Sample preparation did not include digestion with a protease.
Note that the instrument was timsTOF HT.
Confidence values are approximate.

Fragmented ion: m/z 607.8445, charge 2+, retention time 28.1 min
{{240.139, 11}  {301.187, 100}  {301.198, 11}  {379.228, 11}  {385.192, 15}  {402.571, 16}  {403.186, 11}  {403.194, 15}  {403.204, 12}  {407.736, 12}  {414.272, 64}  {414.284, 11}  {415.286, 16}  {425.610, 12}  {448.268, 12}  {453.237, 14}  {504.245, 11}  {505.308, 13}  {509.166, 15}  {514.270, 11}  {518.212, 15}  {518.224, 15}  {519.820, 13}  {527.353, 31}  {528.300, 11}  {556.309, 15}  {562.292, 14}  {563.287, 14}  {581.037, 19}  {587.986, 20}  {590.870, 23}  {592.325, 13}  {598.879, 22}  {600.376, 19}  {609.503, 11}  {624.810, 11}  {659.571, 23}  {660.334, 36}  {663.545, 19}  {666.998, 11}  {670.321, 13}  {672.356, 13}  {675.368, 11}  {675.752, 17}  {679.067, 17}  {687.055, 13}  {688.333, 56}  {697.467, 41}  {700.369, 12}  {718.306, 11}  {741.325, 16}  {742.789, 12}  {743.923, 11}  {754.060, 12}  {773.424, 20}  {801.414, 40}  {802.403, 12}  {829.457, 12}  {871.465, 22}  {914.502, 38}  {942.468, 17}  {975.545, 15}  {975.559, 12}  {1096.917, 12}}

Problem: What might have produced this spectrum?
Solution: {"[Gln->pyro-Glu]-QKYDGIILPGK": "near certain, 99%"}

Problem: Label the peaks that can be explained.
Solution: 301.187 = y3+, 414.272 = y4+, 527.353 = y5+, 697.467 = y7+, 975.545 = y9+, 240.139 = b2+, 403.194 = b3+, 518.224 = b4+, 688.333 = b6+, 801.414 = b7+, 914.502 = b8+, 385.192 = b3-H2O+, 670.321 = b6-H2O+, 660.334 = a6+, 773.424 = a7+

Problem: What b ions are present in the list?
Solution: b2, b3, b4, b6, b7 and b8.

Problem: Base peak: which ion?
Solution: m/z 301.187 = y3+; the last 3 residues (PGK), charge 1+.

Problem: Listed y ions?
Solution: y3, y4, y5, y7 and y9.